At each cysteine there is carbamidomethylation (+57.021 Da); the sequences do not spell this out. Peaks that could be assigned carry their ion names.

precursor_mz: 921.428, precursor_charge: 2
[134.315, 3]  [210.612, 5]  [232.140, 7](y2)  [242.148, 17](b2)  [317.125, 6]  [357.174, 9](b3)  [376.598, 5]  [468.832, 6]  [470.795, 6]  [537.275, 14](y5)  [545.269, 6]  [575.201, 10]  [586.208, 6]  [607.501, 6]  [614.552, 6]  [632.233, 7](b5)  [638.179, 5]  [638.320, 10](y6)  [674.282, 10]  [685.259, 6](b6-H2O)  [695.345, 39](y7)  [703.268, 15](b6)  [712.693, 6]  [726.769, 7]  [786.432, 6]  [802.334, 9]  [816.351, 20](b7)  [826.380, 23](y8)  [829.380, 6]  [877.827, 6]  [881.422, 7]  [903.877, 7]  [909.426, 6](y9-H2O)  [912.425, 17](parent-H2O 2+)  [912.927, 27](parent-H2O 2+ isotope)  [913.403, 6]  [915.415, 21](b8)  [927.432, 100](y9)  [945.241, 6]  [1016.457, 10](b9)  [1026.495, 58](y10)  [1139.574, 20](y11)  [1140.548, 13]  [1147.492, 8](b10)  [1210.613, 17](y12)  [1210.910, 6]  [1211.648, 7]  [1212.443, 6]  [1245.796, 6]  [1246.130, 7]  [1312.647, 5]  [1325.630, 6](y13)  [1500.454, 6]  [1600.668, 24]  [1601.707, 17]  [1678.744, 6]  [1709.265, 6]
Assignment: LQDCDALVTMGTGTFGR (99%)
Chemical formula: C76H124N22O27S2; Observed mass: 1840.841 Da; Stretches of unproven order: L1-Q2, G13-F15, G16-R17

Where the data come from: Sample details: run type: standard. The method of fragmentation was HCD. Source: synthetic peptides.